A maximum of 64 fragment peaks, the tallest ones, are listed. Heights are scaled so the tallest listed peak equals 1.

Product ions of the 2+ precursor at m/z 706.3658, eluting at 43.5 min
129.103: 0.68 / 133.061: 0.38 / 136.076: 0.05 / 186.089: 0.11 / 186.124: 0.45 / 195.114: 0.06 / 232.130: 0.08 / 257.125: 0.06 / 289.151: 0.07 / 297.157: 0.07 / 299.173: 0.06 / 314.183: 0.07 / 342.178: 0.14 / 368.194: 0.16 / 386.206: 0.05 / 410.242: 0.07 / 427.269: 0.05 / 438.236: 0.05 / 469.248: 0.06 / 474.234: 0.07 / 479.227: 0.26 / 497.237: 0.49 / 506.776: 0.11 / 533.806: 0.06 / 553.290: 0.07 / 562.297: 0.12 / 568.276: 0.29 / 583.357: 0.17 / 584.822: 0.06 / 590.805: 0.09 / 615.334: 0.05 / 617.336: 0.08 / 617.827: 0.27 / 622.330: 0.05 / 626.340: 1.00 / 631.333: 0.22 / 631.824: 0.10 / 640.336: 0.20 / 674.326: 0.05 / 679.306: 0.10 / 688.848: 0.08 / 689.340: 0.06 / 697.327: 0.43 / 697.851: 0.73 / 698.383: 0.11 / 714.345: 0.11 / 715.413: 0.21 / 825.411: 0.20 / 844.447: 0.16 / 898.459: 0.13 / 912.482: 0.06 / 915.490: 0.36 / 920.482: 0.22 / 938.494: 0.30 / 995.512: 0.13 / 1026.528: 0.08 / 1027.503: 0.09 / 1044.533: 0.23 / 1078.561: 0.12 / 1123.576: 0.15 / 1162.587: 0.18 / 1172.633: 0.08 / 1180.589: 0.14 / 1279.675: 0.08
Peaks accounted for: 697.851 (parent-NH3++) | 497.237 (b5) | 186.124 (int(GK)) | 697.327 (b7) | 133.061 (y1) | 915.490 (y9) | 938.494 (b9) | 568.276 (b6) | 479.227 (b5-H2O) | 1044.533 (y10) | 631.333 (b13-H2O++) | 920.482 (b9-H2O) | 715.413 (y7) | 640.336 (b13++) | 825.411 (b8) | 1162.587 (b12-H2O) | 844.447 (y8) | 368.194 (b4) | 1123.576 (b11) | 1180.589 (b12) | 342.178 (int(GQGV)) | 995.512 (b10) | 898.459 (y9-NH3) | 562.297 (b11++) | 186.089 (int(GQ)) | 698.383 (y7-NH3) | 679.306 (b7-H2O) | 631.824 (b13-NH3++) | 590.805 (b12++) | 1027.503 (y10-NH3) | 1279.675 (b13) | 232.130 (y2) | 1172.633 (y11) | 1026.528 (y10-H2O) | 289.151 (y3) | 474.234 (y5) | 553.290 (b11-H2O++) | 299.173 (int(LGQ)) | 615.334 (y12++) | 427.269 (int(KLGQ)) | 386.206 (int(AGKE))
Ranked matches:
* (-17.03)-QAGKEAEKLGQGVN	0.99
Precursor mass error: +4.8 ppm | Bonds covered: 12 of 13 | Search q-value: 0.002 | Measured neutral mass: 1410.717 Da | Residues whose order the peaks leave open: Q1-A2

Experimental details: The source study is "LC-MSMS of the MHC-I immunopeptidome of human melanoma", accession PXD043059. The specimen is from Homo sapiens. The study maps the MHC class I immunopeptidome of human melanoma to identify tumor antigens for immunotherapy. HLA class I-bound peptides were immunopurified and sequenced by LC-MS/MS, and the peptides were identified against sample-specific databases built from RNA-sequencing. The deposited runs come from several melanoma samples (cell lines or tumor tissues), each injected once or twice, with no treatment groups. Experimental condition: extract: MHC class I immunoprecipitated peptides. The samples were not digested with a protease. Data acquired on orbitrap.